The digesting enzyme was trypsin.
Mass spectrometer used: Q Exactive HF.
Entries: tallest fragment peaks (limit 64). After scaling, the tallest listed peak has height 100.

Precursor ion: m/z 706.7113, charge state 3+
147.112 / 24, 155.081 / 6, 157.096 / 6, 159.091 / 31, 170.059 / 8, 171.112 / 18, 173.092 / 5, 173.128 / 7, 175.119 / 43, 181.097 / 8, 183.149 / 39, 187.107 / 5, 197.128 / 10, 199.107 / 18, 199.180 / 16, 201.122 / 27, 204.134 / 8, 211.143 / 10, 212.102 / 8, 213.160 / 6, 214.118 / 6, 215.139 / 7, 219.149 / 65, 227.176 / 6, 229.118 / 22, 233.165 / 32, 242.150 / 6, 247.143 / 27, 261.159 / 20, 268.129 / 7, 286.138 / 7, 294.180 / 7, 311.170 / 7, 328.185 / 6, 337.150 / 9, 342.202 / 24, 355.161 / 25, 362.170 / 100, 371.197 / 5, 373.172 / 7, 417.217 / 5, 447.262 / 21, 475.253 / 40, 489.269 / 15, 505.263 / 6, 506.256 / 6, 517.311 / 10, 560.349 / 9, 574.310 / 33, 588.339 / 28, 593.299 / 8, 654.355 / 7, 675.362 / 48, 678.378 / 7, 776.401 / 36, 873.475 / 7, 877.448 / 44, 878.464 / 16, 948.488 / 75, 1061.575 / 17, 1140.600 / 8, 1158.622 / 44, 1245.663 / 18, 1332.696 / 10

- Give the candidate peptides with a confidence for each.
  FVDLLPTSSPIATTTWNVR
Estimated confidence: 0.99
Alternatives: none close

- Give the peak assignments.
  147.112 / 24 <?>, 155.081 / 6 <int AT-18>, 157.096 / 6 <?>, 159.091 / 31 <immonium W>, 170.059 / 8 <?>, 171.112 / 18 <int PT-28>, 173.092 / 5 <int AT>, 173.128 / 7 <?>, 175.119 / 43 <y1>, 181.097 / 8 <int PT-18>, 183.149 / 39 <int LP-28>, 187.107 / 5 <?>, 197.128 / 10 <?>, 199.107 / 18 <int PT>, 199.180 / 16 <int LL-28>, 201.122 / 27 <int DL-28>, 204.134 / 8 <?>, 211.143 / 10 <int LP>, 212.102 / 8 <?>, 213.160 / 6 <?>, 214.118 / 6 <int NV>, 215.139 / 7 <?>, 219.149 / 65 <a2>, 227.176 / 6 <int LL>, 229.118 / 22 <int DL>, 233.165 / 32 <?>, 242.150 / 6 <?>, 247.143 / 27 <b2>, 261.159 / 20 <?>, 268.129 / 7 <int PTS-18>, 286.138 / 7 <int PTS>, 294.180 / 7 <?>, 311.170 / 7 <?>, 328.185 / 6 <int VDL>, 337.150 / 9 <?>, 342.202 / 24 <int DLL>, 355.161 / 25 <?>, 362.170 / 100 <b3>, 371.197 / 5 <y3-17>, 373.172 / 7 <int PTSS>, 417.217 / 5 <?>, 447.262 / 21 <a4>, 475.253 / 40 <b4>, 489.269 / 15 <?>, 505.263 / 6 <?>, 506.256 / 6 <?>, 517.311 / 10 <?>, 560.349 / 9 <?>, 574.310 / 33 <y4>, 588.339 / 28 <b5>, 593.299 / 8 <?>, 654.355 / 7 <?>, 675.362 / 48 <y5>, 678.378 / 7 <?>, 776.401 / 36 <y6>, 873.475 / 7 <b8>, 877.448 / 44 <y7>, 878.464 / 16 <?>, 948.488 / 75 <y8>, 1061.575 / 17 <y9>, 1140.600 / 8 <y10-18>, 1158.622 / 44 <y10>, 1245.663 / 18 <y11>, 1332.696 / 10 <y12>